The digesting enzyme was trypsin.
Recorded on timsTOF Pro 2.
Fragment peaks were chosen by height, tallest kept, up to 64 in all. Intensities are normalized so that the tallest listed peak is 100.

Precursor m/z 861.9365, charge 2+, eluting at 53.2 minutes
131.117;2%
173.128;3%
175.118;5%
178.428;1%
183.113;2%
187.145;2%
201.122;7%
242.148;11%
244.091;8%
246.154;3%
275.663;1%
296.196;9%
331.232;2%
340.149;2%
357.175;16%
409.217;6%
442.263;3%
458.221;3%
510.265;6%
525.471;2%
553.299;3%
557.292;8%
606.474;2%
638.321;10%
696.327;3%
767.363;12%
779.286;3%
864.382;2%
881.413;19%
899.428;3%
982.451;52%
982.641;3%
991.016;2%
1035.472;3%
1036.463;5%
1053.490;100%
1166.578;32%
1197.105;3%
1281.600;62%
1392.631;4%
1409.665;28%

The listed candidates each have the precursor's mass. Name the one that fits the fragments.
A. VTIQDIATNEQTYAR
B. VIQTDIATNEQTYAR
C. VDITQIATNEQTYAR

Best fit: A
b and y ions matched: 15 for A, 13 for B and 11 for C.

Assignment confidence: 0.99
Annotation: 173.128: a2+; 175.118: y1+; 183.113: b2-H2O+; 201.122: b2+; 242.148: internal IQ; 244.091: internal QD; 246.154: y2+; 296.196: b3-H2O+; 357.175: internal IQD; 409.217: y3+; 442.263: b4+; 458.221: internal TIQD; 510.265: y4+; 557.292: b5+; 638.321: y5+; 696.327: y12-H2O++; 767.363: y6+; 864.382: y7-NH3+; 881.413: y7+; 982.451: y8+; 1035.472: y9-H2O+; 1036.463: y9-NH3+; 1053.490: y9+; 1166.578: y10+; 1281.600: y11+; 1392.631: y12-NH3+; 1409.665: y12+